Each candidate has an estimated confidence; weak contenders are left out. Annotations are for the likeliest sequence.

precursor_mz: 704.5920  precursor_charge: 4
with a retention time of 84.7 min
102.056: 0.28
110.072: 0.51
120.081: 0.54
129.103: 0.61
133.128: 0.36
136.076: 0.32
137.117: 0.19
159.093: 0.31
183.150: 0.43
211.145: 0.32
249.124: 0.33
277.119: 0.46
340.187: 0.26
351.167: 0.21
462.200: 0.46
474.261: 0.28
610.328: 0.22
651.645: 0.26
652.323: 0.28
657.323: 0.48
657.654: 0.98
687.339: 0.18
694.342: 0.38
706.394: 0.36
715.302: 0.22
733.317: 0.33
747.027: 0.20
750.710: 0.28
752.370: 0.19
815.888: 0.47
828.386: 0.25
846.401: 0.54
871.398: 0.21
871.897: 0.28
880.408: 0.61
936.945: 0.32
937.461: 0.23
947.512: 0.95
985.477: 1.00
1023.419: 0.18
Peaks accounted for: y9 (947.51), y9 2+ (474.26), y13 2+ (694.34), y15 2+ +NE (815.89), y16 2+ +E (880.41), y17 2+ +L (936.95), y18 2+ +P (985.48), y18 3+ (657.32), b2 +FE (277.12), b4 +GQ (462.20), b7 +PSS (733.32), b8 +L (846.40), y1-H2O (129.10), y16-H2O 2+ (871.40), y16-NH3 2+ (871.90), b7-H2O (715.30), b8-H2O (828.39), a2 (249.12), internal-LP-CO (183.15), internal-LP (211.15), internal-PLE (340.19), imm(E) (102.06), imm(H) (110.07), imm(F) (120.08), y18 3+ isotope (657.65)
Peptide: FEGQPSSLPLENETDSHPSSSNTVKK 0.90
PTMs: none
Calculated monoisotopic mass: 2814.3308 Da
Explained intensity: 75%
Bond coverage: 9 of 25
Protein's organism: Homo sapiens

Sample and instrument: The sample was sourced from Homo sapiens. The sample: material: cultured cells; method: SILAC triplex (light, medium, heavy), Q Exactive HCD DDA; mixed cell types: embryonic stem cells, embryonic stem cell-derived MSC, bone marrow-derived MSC; extract: nuclear protein fraction; fraction: 3. Peptides were produced with trypsin as the protease. How were the ions fragmented? By HCD.